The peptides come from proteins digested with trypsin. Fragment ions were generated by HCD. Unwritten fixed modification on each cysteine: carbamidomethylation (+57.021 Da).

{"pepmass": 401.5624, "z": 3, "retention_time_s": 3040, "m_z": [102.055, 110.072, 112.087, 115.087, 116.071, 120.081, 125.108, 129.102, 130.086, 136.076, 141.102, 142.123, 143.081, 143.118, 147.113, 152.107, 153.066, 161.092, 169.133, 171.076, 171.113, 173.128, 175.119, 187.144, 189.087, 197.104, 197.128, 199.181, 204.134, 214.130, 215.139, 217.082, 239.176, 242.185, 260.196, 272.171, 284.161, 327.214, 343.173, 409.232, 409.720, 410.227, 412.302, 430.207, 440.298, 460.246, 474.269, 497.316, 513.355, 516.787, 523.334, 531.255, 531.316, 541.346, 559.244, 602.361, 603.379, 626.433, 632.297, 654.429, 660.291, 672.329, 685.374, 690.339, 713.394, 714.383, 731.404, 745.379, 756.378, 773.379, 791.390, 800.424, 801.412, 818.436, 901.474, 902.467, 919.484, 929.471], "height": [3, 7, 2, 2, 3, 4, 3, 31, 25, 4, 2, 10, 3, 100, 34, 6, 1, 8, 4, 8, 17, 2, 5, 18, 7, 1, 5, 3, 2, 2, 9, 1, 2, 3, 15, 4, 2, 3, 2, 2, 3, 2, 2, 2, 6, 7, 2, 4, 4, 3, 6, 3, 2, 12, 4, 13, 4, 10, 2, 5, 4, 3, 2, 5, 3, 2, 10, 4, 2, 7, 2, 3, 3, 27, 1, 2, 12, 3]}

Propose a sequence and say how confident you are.
GLLTSEGREIK (99%)

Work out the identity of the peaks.
  102.055 imm E
  112.087 imm R-NH3
  129.102 y1-H2O
  130.086 y1-NH3
  143.118 a2
  147.113 y1
  161.092 int(TS-CO)
  171.076 int(TS-H2O)
  171.113 b2
  187.144 int(LT-CO)
  189.087 int(TS)
  197.128 int(LT-H2O)
  214.130 int(GR)
  215.139 int(LT)
  217.082 int(SE)
  242.185 y2-H2O
  260.196 y2
  343.173 int(EGR)
  409.720 y7²⁺
  430.207 int(SEGR)
  460.246 y8²⁺
  516.787 y9²⁺
  602.361 y5
  713.394 y6-H2O
  714.383 y6-NH3
  731.404 y6
  800.424 y7-H2O
  801.412 y7-NH3
  818.436 y7
  901.474 y8-H2O
  919.484 y8

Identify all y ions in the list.
y1, y2, y5, y6, y7, y8 and y9.

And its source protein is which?
Gag-Pol polyprotein (A0A240FAT1, Mus musculus), residues 1260 to 1270 (shared; other genes: 6).

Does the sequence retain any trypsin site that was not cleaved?
1, on the C-terminal side of R8.

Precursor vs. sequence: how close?
The expected m/z is 401.5628, making the error -1.1 ppm.